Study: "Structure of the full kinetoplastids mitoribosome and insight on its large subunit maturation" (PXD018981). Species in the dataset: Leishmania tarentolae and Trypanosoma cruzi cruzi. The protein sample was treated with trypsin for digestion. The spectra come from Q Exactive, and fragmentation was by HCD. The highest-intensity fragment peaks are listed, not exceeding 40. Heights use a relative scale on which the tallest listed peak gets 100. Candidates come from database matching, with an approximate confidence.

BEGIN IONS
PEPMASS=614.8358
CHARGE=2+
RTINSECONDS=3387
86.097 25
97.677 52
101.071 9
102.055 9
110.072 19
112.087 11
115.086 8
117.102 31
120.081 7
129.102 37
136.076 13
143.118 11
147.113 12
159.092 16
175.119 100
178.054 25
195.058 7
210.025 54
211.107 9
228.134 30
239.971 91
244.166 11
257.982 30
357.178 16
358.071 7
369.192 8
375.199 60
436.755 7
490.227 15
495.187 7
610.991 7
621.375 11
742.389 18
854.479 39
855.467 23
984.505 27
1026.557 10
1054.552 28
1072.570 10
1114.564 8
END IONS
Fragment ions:
- 175.12: y1
- 375.20: y3
- 490.23: y4
- 436.76: y7 2+
- 228.13: b2
- 357.18: b3
- 854.48: b7
- 1054.55: b9
- 742.39: y6-NH3
- 855.47: y7-NH3
- 984.51: y8-NH3
- 211.11: b2-NH3
- 1026.56: a9
- 86.10: immonium L/I
- 101.07: immonium Q
- 102.06: immonium E
- 112.09: immonium R-NH3
Best hit: VQELLRDAER (very high)
Chemical formula: C51H89N17O18
Error: -0.1 ppm
Taxon: Leishmania tarentolae
Measured neutral mass: 1227.657 Da
Order not fixed by the main ion series: V1-Q2, L4-R6, A8-E9